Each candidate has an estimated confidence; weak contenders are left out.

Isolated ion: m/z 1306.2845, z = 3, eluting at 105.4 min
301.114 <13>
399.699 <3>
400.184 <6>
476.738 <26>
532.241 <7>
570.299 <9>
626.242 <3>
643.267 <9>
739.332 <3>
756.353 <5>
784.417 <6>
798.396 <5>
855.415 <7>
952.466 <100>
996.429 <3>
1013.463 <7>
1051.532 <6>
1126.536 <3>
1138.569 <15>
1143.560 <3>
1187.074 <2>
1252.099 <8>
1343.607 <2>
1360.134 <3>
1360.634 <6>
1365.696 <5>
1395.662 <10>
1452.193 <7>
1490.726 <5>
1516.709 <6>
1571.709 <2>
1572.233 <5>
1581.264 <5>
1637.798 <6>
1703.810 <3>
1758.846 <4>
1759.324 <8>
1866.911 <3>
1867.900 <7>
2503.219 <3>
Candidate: NADVNELQEIASEPDSTHVYNVAEFDLMHTVVESL selected as M+1, probability 90%
Modified residues: none
Chemical formula: C169H259N43O62S
Theoretical neutral mass: 3914.8156 Da
Matched intensity: 39%
Bond coverage: 14 of 34
Protein: Collagen alpha-1(XIV) chain (COL14A1, Q05707)
Protein positions: 296-330
Residues the ladder does not order: N1-D3, N5-E6, S12-E13, P14-V19, N21-V22, A23-F25, D26-M28, H29-L35
Labelled peaks:
301.114 b3
400.184 b4
626.242 b6-NH3
643.267 b6
739.332 b7-NH3
756.353 b7
784.417 y7
996.429 b9-NH3
1013.463 b9
1126.536 b10
1143.560 y10
1252.099 y22^2
1360.134 y24^2
1360.634 y24^2 M+1
1395.662 y25^2
1452.193 y26^2
1490.726 y13
1516.709 y27^2
1571.709 y28-H2O^2
1572.233 y28-NH3^2
1703.810 y15
1758.846 y31^2
1866.911 y16
1867.900 y16 M+1
2503.219 y22

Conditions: The sample under study is from Homo sapiens. The technique used to fragment the peptides was HCD.